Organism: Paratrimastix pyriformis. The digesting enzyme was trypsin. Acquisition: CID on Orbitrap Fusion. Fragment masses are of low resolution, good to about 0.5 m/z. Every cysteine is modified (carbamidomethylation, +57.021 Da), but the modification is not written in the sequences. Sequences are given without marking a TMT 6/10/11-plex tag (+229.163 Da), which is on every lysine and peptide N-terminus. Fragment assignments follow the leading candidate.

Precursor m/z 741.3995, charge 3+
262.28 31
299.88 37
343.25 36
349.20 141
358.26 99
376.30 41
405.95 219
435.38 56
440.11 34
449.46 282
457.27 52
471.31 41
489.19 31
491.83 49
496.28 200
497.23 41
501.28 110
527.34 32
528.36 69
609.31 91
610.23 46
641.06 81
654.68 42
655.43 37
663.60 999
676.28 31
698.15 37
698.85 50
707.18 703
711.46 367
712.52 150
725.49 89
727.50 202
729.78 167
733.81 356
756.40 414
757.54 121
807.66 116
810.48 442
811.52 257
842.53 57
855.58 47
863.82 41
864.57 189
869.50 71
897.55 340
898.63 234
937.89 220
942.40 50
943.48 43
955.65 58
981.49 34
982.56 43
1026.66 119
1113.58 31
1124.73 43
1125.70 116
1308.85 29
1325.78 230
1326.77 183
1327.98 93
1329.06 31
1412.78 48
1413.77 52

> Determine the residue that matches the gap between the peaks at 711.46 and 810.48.
Observed difference: 99.02. Matching residue: valine (V). Residue mass: 99.07.

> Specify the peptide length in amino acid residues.
18 residues long.

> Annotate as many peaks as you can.
y2 +SR 262.28 | y3 +S 349.20 | y4 +F 496.28 | y5 +L 609.31 | y6 +F 756.40 | y7 +W 942.40 | y9 +GN 1113.58 | y11(2+) +PD 663.60 | y12 +S 1412.78 | y12(2+) 707.18 | b1 +I 343.25 | b3 +TG 501.28 | b5 +PI 711.46 | b6 +V 810.48 | b6(2+) 405.95 | b7 +S 897.55 | b7(2+) 449.46 | b11(2+) 641.06 | b12(2+) +W 733.81 | b13(2+) +F 807.66 | b15(2+) +LF 937.89 | y4 iso1 497.23 | y5 iso1 610.23 | b5 iso1 712.52 | y6 iso1 757.54 | b6 iso1 811.52 | b7 iso1 898.63 | y12 iso1 1413.77

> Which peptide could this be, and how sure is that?
#1 ITGPIVSPDGNWFLFSSR 99%

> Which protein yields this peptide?
Dipeptidyl-peptidase 4 (PAPYR_119, A0ABQ8UZB7), residues 32 to 49.

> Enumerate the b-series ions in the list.
b1, b3, b5, b6, b7, b11, b12, b13 and b15.

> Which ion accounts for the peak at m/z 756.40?
Ion: y6. m/z: 756.40. Corresponds to the last 6 residues (FLFSSR), charge 1+.

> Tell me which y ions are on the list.
y2, y3, y4, y5, y6, y7, y9, y11 and y12.